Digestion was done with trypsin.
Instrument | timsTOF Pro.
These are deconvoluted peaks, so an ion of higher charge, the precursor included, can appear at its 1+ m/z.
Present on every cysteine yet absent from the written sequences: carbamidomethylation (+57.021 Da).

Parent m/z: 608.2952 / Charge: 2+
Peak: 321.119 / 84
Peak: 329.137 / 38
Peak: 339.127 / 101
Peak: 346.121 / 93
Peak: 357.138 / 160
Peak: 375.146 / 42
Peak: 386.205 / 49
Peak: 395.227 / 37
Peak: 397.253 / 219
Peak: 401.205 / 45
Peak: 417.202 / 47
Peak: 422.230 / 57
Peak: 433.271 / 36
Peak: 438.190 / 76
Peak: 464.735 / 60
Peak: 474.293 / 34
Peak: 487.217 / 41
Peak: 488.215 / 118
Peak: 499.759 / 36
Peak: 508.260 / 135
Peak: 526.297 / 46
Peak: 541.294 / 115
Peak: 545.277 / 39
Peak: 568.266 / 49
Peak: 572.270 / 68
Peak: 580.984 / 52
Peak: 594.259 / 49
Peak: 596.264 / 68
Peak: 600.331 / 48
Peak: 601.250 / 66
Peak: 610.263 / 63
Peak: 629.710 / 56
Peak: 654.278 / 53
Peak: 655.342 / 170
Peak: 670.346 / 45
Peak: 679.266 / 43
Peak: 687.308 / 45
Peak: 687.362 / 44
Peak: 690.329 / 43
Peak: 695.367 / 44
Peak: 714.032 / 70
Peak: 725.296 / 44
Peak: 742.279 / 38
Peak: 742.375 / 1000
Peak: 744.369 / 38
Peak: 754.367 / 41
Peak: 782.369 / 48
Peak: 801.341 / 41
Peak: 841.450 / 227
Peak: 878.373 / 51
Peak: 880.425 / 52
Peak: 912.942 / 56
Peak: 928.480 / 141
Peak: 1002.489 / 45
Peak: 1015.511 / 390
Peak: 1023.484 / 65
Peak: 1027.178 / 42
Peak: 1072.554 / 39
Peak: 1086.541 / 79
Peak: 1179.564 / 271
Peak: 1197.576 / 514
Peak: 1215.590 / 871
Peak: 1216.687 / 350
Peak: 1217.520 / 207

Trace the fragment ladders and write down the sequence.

In neutral form, the 2+ precursor at m/z 608.2952 has a mass of 1214.576 Da.

The y series is read from the C-terminus and starts from water plus a proton (19.018):
y? 397.253: +378.235 = unidentified residues
y? 526.297: +129.044 = E
y? 655.342: +129.045 = E
y? 742.375: +87.033 = S
y? 841.450: +99.075 = V
y? 928.480: +87.030 = S
y? 1015.511: +87.031 = S
y? 1086.541: +71.030 = A
From: last y ion; to: whole peptide (MH+); difference: 129.04 = E

Putting the steps together: EASSVSEE[378.235 Da]. This is not a full sequence.

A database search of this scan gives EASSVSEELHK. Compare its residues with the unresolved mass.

The gap of 378.235 is LHK, calculated 378.238.
Calculated mass 1214.578 Da; observed 1214.576 Da.

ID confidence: very strong
Peaks accounted for: b4-H2O = 357.138 | b4 = 375.146 | y3 = 397.253 | y8^2 = 464.735 | y9^2 = 508.260 | y4 = 526.297 | y5 = 655.342 | y6 = 742.375 | b8-H2O = 801.341 | y7 = 841.450 | y8 = 928.480 | y9 = 1015.511 | y10 = 1086.541 | precursor = 1215.590